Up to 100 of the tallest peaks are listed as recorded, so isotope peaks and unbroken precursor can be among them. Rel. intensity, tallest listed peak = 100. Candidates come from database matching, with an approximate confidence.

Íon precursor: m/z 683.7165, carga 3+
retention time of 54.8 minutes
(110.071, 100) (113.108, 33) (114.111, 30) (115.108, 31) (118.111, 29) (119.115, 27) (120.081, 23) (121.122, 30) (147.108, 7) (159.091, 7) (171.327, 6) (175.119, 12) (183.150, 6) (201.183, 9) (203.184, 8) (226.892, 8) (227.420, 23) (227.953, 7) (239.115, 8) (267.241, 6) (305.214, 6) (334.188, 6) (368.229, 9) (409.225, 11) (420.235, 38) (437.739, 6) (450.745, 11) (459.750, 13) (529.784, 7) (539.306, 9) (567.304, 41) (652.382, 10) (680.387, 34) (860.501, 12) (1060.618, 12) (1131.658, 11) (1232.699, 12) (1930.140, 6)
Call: (itraq8)-DFIHTASINFLTPLR, 0.99
Formula: C88[13C]7H149N24[15N]O25 | Monoisotopic mass: 2048.1362 Da | Explained intensity: 79% | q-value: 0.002 | Precursor neutral mass: 2048.128 Da
Peaks accounted for:
175.119 → y1
860.501 → y7
1060.618 → y9
1131.658 → y10
1232.699 → y11
420.235 → b1
567.304 → b2
680.387 → b3
409.225 → b4^2
459.750 → b5^2
368.229 → y3-NH3
450.745 → b5-H2O^2
529.784 → b7-H2O^2
539.306 → a2
239.115 → HT internal
110.071 → Imm-H
305.214 → intact tag
113.108 → reporter
114.111 → reporter
115.108 → reporter
118.111 → reporter
119.115 → reporter
121.122 → reporter

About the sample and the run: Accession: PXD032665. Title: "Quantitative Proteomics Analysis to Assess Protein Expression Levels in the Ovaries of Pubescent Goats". The sample material stems from Capra hircus. Sample details: strain: Anhui white goat; material: ovary; itraq mix: prepubertal and pubertal ovaries. Proteins were proteolysed with trypsin. Instrument for these spectra: Q Exactive HF.